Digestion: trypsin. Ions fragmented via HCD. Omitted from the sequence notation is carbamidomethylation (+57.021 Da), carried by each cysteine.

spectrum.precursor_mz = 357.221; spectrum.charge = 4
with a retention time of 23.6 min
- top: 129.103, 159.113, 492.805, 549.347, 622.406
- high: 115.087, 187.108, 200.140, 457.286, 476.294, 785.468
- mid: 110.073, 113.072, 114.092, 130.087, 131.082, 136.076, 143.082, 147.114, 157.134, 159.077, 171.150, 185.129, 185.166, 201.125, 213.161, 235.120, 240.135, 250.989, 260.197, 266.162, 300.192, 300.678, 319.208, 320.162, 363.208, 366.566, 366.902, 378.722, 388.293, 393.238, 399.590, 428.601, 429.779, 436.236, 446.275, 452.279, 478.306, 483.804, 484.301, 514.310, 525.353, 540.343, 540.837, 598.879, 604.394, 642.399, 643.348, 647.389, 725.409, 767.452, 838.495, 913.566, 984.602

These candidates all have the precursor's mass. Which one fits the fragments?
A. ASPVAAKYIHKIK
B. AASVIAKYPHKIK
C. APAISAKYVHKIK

The answer is AASVIAKYPHKIK, option B. Ion matches (b and y): 6 for A, 19 for B and 6 for C.

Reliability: almost certain, 99%
Identified fragments:
m/z 147.114: y1
m/z 260.197: y2
m/z 388.293: y3
m/z 525.353: y4
m/z 622.406: y5
m/z 785.468: y6
m/z 393.238: y6++
m/z 913.566: y7
m/z 457.286: y7++
m/z 984.602: y8
m/z 492.805: y8++
m/z 549.347: y9++
m/z 366.566: y9+++
m/z 598.879: y10++
m/z 399.590: y10+++
m/z 642.399: y11++
m/z 428.601: y11+++
m/z 452.279: y12+++
m/z 143.082: b2
m/z 129.103: y1-H2O
m/z 130.087: y1-NH3
m/z 540.837: y9-NH3++
m/z 115.087: a2
m/z 131.082: int AS-CO
m/z 157.134: int IA-CO
m/z 159.077: int AS
m/z 159.113: int SV-CO
m/z 185.129: int IA
m/z 185.166: int VI-CO
m/z 187.108: int SV
m/z 200.140: int AK
m/z 213.161: int VI
m/z 235.120: int PH
m/z 266.162: int HK
m/z 300.192: int SVI
m/z 110.073: imm H
m/z 136.076: imm Y
m/z 366.902: y9+++ M+1